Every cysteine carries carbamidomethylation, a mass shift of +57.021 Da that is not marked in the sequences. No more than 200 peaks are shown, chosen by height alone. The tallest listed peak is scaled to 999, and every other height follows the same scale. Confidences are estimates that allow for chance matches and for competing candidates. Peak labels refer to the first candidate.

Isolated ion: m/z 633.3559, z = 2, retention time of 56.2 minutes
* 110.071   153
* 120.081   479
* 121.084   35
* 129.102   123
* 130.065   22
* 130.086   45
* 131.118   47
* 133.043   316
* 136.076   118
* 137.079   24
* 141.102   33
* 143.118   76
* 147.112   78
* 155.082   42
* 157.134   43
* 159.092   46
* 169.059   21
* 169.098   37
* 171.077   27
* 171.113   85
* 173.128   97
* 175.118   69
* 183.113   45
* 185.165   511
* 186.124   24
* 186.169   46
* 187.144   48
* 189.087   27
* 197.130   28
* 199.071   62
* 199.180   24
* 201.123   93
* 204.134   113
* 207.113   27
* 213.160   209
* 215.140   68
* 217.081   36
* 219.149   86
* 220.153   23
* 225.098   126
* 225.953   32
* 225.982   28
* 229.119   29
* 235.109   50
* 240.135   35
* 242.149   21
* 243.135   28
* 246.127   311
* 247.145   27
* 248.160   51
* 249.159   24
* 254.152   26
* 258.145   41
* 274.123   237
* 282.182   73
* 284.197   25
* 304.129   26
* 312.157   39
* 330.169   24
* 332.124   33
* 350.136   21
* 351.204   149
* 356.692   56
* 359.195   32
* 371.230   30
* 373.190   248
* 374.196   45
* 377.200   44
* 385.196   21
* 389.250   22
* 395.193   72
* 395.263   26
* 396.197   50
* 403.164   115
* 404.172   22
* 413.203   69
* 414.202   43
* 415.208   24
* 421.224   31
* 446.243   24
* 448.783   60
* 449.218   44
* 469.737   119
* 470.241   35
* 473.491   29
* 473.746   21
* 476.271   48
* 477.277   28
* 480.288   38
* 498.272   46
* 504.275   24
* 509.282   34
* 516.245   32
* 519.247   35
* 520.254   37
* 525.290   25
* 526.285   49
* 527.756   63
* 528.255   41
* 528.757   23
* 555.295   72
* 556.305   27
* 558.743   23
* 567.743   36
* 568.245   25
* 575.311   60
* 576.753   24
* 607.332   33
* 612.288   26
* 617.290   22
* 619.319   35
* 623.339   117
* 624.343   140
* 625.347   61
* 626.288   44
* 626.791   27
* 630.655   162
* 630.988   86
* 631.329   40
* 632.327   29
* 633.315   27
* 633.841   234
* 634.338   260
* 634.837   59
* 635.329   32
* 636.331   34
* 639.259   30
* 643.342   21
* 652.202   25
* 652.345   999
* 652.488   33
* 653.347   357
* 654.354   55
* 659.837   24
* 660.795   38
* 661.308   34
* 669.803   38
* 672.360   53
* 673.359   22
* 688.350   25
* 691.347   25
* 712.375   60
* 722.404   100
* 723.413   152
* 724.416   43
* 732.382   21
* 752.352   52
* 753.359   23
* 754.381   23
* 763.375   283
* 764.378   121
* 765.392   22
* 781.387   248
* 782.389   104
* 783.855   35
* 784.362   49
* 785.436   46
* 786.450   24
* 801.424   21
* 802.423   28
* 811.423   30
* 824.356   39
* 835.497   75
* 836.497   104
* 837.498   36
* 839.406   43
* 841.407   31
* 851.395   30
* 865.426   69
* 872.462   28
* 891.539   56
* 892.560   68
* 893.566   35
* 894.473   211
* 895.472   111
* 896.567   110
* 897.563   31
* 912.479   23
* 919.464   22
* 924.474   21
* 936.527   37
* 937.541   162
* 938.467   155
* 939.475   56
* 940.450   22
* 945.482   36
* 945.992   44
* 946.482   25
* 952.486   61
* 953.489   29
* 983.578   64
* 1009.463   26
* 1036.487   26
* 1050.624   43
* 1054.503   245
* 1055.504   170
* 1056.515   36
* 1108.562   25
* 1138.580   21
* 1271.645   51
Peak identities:
120.081,imm(F)
121.084,imm(F) iso1
129.102,y1-H2O
130.086,y1-NH3
147.112,y1
189.087,a2
199.071,b2-H2O
217.081,b2
248.160,y2
312.157,b3-H2O
330.169,b3
359.195,y3-H2O
377.200,y3
413.203,b4-H2O
476.271,y4
477.277,y4 iso1
526.285,b5-H2O
623.339,y5
624.343,precursor-H2O^2
722.404,y6
835.497,y7
Proposed peptide: ESLTLVFVETK, 0.90
Modified residues: none
Elemental formula: C58H96N12O19
Precursor mass error: +4.6 ppm
Matched intensity: 12%
Backbone bonds with an ion: 9 of 10
Observed mass: 1264.697 Da
Stretches of unproven order: E1-S2

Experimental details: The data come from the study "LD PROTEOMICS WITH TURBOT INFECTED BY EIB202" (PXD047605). The sample is from Scophthalmus maximus. For digestion, trypsin was used. Recorded with HCD fragmentation (instrument: Q Exactive HF).